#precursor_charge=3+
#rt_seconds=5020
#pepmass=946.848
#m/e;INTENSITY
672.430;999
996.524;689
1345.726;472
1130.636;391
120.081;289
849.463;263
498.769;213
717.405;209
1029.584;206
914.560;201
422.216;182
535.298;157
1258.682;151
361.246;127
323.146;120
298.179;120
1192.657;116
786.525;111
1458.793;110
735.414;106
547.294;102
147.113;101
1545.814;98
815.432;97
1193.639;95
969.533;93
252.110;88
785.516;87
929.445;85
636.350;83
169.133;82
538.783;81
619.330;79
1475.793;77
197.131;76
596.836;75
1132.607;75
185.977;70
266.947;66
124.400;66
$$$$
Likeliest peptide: NHAVLTVNFPVTSLSQTDEIPTLTIK - very high, 99%
Elemental formula: C127H208N32O41; Monoisotopic mass: 2837.5175 Da; Bond coverage: 20 of 25; Source protein: Nibrin (Nbn, Q9R207); Protein positions: 44-69; Organism: Mus musculus; Precursor neutral mass: 2837.522 Da; Stretches of unproven order: N1-H2, T12-S13, P21-L23, T24-I25
What each peak is: 120.081 -> imm. F; 147.113 -> y1+; 169.133 -> int(PV-CO); 197.131 -> int(PV); 252.110 -> b2+; 298.179 -> int(PVT); 323.146 -> b3+; 361.246 -> y3+; 422.216 -> b4+; 498.769 -> b9++; 535.298 -> b5+; 538.783 -> b10-NH3++; 547.294 -> b10++; 596.836 -> b11++; 619.330 -> b6-NH3+; 636.350 -> b6+; 672.430 -> y6+; 717.405 -> b7-H2O+; 735.414 -> b7+; 785.516 -> y7+; 815.432 -> y15-NH3++; 849.463 -> b8+; 914.560 -> y8+; 996.524 -> b9+; 1029.584 -> y9+; 1130.636 -> y10+; 1192.657 -> b11+; 1258.682 -> y11+; 1345.726 -> y12+; 1458.793 -> y13+; 1475.793 -> b14-H2O+

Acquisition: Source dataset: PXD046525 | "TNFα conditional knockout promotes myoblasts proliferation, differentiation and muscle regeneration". Sample origin: Mus musculus. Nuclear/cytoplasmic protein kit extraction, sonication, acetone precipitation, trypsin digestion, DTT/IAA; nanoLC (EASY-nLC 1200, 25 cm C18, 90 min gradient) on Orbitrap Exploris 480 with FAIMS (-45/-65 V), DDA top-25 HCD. The sample: material: primary myoblasts; genotype: floxed control (Tnf flox); time: 2 days differentiation; extract: nuclear protein fraction. enzyme=trypsin. Run on Orbitrap Exploris 480, fragmented with HCD.